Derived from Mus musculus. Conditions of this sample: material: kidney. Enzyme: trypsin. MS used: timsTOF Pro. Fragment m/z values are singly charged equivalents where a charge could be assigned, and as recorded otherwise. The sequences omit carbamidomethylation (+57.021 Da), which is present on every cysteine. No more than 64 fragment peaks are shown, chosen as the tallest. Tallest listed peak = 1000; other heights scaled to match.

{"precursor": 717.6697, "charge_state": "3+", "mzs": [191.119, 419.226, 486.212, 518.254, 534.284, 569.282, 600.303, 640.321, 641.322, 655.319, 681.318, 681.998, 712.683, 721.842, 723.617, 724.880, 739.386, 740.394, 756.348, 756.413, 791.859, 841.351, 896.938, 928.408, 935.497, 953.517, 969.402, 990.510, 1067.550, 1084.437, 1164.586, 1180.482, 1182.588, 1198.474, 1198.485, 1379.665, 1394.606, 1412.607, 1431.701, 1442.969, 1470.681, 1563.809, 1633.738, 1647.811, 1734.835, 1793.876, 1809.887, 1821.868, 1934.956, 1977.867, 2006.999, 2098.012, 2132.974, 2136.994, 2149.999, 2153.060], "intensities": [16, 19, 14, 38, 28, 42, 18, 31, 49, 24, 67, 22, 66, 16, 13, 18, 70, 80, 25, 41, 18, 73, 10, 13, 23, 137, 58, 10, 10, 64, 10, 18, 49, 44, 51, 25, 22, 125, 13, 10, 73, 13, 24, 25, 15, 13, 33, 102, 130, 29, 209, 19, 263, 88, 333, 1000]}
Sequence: HVFGQAVK[hydroxyisobutyryl]NDQCYDDIR (very likely)
Molecular formula: C92H139N27O31S; Calculated mass: 2149.9851 Da; Error: +1.0 ppm; Explained intensity: 27%; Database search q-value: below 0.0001; Protein: Coronin-1C (Coro1c, Q9WUM4); Species: Mus musculus; Measured neutral mass: 2149.987 Da
Fragment annotation:
b(8)+	953.517
y(10)+	1412.607
b(12)+	1470.681
y(6)+	841.351
b(7)+	739.386
y(5)+	681.318
y(8)+	1084.437
y(7)+	969.402
y(9)+	1198.485
b(10)+	1182.588
b(5)+	569.282
y(4)+	518.254
b(6)+	640.321
b(9)++	534.284
y(11)++	756.348
b(13)+	1633.738
b(8)-H2O+	935.497
y(10)-H2O+	1394.606
y(12)++	791.859
b(10)-H2O+	1164.586
b(9)+	1067.550